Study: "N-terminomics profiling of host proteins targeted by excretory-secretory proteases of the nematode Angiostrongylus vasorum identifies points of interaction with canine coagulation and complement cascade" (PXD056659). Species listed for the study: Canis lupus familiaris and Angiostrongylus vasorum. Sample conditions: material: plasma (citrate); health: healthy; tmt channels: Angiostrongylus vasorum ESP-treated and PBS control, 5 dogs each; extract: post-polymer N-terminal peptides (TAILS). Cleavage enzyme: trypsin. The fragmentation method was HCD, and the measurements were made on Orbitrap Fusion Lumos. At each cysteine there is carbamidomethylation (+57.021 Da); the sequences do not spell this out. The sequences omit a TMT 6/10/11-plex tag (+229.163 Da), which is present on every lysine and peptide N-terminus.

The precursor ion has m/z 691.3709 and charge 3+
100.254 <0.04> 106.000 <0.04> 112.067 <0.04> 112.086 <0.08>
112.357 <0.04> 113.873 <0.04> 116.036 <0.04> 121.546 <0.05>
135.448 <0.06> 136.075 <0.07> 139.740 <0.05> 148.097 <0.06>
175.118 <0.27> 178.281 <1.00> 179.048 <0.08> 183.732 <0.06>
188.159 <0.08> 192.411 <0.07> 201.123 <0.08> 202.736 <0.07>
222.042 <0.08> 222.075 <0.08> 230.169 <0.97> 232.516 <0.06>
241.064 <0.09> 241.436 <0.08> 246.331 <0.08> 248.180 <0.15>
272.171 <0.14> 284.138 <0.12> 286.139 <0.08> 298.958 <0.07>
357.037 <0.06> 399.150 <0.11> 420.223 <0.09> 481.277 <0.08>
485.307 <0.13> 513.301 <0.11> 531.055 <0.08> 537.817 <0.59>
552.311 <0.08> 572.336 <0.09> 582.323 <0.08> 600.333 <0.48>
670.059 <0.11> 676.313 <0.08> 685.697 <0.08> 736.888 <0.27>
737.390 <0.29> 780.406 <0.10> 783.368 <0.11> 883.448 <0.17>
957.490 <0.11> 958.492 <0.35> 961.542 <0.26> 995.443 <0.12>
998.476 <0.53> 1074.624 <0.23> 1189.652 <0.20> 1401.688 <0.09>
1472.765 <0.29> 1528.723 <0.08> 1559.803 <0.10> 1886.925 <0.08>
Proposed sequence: PWSPGEDICTAKPR
Certainty: very high
Competing matches: none found
Mods: only the fixed ones; Molecular formula: C86[13C]8H148N22[15N]2O26S; Monoisotopic mass: 2071.0926 Da; Precursor mass error: -0.9 ppm; Matched intensity: 57%; Cleavages seen: 7 of 13; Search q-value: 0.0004; Observed mass: 2071.091 Da; Termini: one end was not made by the enzyme
Annotated peaks: 230.169: tag ion | 537.817: y7(2+) | 998.476: b7 | 600.333: b3 | 1472.765: y11 | 737.390: y11(2+) M+1 | 736.888: y11(2+) | 175.118: y1 | 961.542: y6 | 1074.624: y7 | 1189.652: y8 | 883.448: b6 | 272.171: y2 | 485.307: a2 | 513.301: b2 | 399.150: PGED internal | 1559.803: y12 | 780.406: y12(2+) | 572.336: a3 | 481.277: y6(2+) | 582.323: b3-H2O | 112.086: immonium R-NH3 | 685.697: precursor-NH3(3+)